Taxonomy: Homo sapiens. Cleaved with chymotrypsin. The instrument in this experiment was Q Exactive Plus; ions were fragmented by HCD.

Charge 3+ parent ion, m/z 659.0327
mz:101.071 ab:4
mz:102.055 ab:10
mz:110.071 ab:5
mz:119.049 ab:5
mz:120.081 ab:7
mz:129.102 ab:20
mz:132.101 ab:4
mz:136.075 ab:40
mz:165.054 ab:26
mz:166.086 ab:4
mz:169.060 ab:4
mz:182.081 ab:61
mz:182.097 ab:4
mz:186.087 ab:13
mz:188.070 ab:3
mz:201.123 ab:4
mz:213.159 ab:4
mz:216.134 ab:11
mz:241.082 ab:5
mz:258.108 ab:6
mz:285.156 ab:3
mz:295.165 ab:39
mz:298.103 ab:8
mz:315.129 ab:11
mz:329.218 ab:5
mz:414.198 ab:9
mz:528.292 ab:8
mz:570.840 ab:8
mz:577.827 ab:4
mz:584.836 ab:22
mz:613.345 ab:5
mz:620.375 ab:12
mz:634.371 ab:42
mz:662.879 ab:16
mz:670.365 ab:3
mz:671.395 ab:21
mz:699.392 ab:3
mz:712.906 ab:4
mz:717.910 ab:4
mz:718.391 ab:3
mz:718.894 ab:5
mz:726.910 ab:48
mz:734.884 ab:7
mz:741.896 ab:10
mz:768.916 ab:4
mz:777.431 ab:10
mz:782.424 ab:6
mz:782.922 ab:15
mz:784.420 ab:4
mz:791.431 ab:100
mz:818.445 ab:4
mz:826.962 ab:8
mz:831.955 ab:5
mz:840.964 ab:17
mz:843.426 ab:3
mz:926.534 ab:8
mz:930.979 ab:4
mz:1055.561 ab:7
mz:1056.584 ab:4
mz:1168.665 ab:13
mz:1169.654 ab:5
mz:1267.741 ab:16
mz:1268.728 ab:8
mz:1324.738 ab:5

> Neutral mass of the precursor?
The m/z less the proton mass (1.00728), all multiplied by 3, is 1974.076 Da.

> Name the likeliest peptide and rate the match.
SKIIQRAEELVGQEVLY
Confidence: 99%

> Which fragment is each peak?
101.071 [imm Q] | 102.055 [imm E] | 136.075 [imm Y] | 182.081 [y1] | 186.087 [internal GQ] | 213.159 [internal LV] | 216.134 [b2] | 258.108 [internal QE] | 285.156 [internal VGQ] | 295.165 [y2] | 315.129 [internal GQE] | 329.218 [b3] | 414.198 [internal VGQE] | 528.292 [b9^2] | 584.836 [b10^2] | 634.371 [b11^2] | 662.879 [b12^2] | 717.910 [b13-H2O^2] | 718.391 [b13-NH3^2] | 718.894 [b13-NH3^2 13C] | 726.910 [b13^2] | 782.424 [b14-H2O^2] | 782.922 [b14-NH3^2] | 791.431 [b14^2] | 831.955 [b15-H2O^2] | 840.964 [b15^2] | 926.534 [b8] | 1168.665 [b10] | 1267.741 [b11]

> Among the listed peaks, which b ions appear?
b2, b3, b8, b9, b10, b11, b12, b13, b14 and b15.

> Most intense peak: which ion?
m/z 791.431, ion b14^2, the first 14 residues (SKIIQRAEELVGQE), charge 2+.